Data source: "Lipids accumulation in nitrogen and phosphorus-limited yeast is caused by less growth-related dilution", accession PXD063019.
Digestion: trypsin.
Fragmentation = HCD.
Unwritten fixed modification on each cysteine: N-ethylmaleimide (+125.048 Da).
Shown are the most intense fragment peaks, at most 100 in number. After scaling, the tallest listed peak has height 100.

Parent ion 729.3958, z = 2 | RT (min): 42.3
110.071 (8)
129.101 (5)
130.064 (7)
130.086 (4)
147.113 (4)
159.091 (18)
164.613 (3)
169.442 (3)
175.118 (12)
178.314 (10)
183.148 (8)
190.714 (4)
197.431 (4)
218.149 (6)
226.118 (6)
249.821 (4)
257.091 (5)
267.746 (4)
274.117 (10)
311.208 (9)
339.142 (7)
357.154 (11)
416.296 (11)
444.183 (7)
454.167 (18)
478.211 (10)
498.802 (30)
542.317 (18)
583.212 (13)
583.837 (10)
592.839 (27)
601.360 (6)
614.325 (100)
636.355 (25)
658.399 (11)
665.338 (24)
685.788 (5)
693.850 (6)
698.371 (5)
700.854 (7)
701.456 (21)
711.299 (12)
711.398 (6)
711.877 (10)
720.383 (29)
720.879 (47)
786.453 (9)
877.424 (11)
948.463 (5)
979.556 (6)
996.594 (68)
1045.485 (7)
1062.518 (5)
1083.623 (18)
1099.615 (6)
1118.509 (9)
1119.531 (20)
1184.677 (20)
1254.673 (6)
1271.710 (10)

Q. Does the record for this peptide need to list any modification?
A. None to report.

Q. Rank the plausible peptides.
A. WSTSPLQNQLRK - secure

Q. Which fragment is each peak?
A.
129.101  y1-H2O
130.086  y1-NH3
147.113  y1
159.091  immonium W
274.117  b2
357.154  b3-H2O
416.296  y3
444.183  b4-H2O
498.802  y8^2
542.317  y9^2
583.837  y10-H2O^2
592.839  y10^2
636.355  y11^2
658.399  y5
720.383  parent-H2O^2
720.879  parent-NH3^2
786.453  y6
979.556  y8-NH3
996.594  y8
1083.623  y9
1184.677  y10
1254.673  y11-NH3
1271.710  y11

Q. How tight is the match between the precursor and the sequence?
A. The calculated m/z is 729.3966, so the error is -1.1 ppm.